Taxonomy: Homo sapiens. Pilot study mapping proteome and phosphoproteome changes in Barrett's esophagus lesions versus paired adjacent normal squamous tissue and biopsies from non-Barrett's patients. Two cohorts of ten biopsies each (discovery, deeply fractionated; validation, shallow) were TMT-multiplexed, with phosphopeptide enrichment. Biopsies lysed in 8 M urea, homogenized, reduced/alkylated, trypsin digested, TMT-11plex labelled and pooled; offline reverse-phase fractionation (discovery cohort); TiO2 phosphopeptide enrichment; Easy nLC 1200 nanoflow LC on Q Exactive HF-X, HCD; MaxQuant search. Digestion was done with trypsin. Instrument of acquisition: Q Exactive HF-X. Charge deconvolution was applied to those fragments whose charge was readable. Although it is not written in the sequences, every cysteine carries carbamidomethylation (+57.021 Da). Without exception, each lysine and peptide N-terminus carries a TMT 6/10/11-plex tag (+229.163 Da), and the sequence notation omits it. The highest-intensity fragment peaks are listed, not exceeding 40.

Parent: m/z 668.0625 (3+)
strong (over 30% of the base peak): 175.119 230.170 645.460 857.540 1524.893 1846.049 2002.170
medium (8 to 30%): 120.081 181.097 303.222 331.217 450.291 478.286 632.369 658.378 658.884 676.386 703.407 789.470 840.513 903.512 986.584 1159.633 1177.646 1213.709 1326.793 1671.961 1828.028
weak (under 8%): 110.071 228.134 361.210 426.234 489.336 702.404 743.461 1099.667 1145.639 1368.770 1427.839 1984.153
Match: TFPTINIEPDIKR
Certainty: 99%
Modifications: only the fixed ones; Formula: C86[13C]8H154N20[15N]2O25; Intensity explained: 79%; Bonds covered: 10 of 12; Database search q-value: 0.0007; Protein match: Glutathione peroxidase 2 (GPX2, P18283); Residues: 172-184; Organism: Homo sapiens; Measured neutral mass: 2001.166 Da; Order not shown by the fragments: P9-D10, I11-K12
Annotation: imm. F 120.08 | y1 175.12 | IN internal 228.13 | whole tag 230.17 | a1 303.22 | b1 331.22 | PTIN internal 426.23 | a2 450.29 | b2 478.29 | y3 645.46 | b4-18 658.38 | b4 676.39 | y4-17 743.46 | b5 789.47 | y5-17 840.51 | y5 857.54 | b6 903.51 | y6 986.58 | y7 1099.67 | b8 1145.64 | y8 1213.71 | y9 1326.79 | y10 1427.84 | y11 1524.89 | y12 1671.96 | p 2002.17